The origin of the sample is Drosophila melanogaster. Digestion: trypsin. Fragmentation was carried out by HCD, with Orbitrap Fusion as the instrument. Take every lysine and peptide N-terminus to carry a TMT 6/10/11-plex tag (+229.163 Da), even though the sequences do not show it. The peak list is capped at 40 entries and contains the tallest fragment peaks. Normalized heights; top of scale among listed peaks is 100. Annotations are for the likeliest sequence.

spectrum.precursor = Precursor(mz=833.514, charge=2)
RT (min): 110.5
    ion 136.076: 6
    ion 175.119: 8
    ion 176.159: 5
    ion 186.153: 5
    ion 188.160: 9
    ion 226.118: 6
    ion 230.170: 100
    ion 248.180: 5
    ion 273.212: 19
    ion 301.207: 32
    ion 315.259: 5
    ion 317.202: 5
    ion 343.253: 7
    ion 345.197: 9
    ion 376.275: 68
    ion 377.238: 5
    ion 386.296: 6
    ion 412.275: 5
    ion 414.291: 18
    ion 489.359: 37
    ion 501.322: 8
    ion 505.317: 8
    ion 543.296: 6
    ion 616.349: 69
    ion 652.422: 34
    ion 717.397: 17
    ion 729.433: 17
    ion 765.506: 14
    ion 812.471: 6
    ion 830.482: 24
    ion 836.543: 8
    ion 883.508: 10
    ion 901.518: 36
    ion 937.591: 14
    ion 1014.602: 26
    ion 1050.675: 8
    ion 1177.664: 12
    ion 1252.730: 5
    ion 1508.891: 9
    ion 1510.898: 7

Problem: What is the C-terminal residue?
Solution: K, lysine.

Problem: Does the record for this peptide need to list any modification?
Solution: No, none.

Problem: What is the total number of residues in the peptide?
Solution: Its length is 11 residues.

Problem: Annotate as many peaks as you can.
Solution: y1 +K (376.275), y2 +I (489.359), y3 +Y (652.422), y4 +I (765.506), y5 +A (836.543), y6 +T (937.591), y7 +I (1050.675), y9 +SD (1252.730), b1 +A (301.207), b2 +L (414.291), b3 +S (501.322), b4 +D (616.349), b5 +I (729.433), b6 +T (830.482), b7 +A (901.518), b8 +I (1014.602), b9 +Y (1177.664), b6-H2O (812.471), b7-H2O (883.508), a1 (273.212), a2 (386.296), Imm-Y (136.076), intact tag (230.170)

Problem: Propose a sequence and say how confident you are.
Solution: ALSDITAIYIK (99%)

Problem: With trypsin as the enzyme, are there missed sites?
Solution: Zero.

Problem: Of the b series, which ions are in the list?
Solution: b1, b2, b3, b4, b5, b6, b7, b8 and b9.